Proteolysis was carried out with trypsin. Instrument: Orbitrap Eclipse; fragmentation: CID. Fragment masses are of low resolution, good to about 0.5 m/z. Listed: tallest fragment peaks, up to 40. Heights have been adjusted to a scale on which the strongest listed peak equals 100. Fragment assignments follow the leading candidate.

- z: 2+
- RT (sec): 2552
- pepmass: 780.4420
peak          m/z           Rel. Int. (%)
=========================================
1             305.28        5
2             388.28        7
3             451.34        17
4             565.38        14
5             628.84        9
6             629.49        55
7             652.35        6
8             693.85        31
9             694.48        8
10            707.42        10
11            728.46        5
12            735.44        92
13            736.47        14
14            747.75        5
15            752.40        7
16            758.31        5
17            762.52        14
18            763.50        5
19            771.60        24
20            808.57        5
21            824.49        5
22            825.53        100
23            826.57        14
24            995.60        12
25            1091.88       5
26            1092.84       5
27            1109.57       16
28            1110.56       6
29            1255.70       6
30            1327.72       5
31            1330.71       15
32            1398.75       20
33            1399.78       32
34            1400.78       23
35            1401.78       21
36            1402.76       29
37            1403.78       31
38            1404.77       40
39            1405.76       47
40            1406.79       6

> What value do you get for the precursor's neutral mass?
A neutral mass of 1558.869 Da follows from (m/z − 1.00728) × 2.

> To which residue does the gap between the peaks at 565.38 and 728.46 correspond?
It works out to 163.08, which fits tyrosine (Y) (residue mass 163.06).

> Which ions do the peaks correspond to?
451.34 [y1], 565.38 [y2], 728.46 [y3], 825.53 [y4], 629.49 [y5++], 693.85 [y6++], 735.44 [b3], 995.60 [b5], 1109.57 [b6], 808.57 [y4-NH3], 707.42 [a3], 771.60 [prec-H2O++], 736.47 [b3 isotope], 826.57 [y4 isotope], 1110.56 [b6 isotope]

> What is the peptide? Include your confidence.
[Acetyl]-MEK[TMTpro]PYNK[TMTpro]
Probability: 99%
Other contenders: n/a

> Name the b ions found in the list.
b3, b5 and b6.

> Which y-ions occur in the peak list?
y1, y2, y3, y4, y5 and y6.